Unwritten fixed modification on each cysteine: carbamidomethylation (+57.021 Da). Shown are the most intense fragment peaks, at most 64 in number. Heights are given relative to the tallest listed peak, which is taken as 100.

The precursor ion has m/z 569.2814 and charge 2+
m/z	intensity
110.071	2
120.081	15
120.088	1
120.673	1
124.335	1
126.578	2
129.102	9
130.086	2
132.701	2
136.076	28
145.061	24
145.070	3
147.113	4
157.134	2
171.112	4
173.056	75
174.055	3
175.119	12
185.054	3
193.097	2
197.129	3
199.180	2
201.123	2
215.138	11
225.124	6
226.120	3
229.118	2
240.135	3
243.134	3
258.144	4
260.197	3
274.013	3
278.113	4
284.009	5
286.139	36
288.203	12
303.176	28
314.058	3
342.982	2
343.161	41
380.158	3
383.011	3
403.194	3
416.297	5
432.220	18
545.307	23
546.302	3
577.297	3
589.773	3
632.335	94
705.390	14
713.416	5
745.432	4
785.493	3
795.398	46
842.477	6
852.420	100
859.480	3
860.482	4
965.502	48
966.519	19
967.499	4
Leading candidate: [+43.0058]-ELGYSLEQR
Assignment confidence: 99%
Could also be: none found
Modifications: carbamylation on the N-terminus; Formula: C48H76N14O18; Order taken from the database: none
Peak labels: 852.420: y7; 632.335: y5; 173.056: b1; 965.502: y8; 795.398: y6; 343.161: b3; 286.139: b2; 303.176: y2; 136.076: Imm-Y; 145.061: a1; 545.307: y4; 432.220: y3; 175.119: y1; 215.138: int. LE-CO; 225.124: int. LE-H2O; 258.144: a2; 171.112: int. LG; 243.134: int. LE; 201.123: int. SL

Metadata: Organism of origin: Homo sapiens. Enzyme used for proteolysis: trypsin. Fragmentation mode: HCD.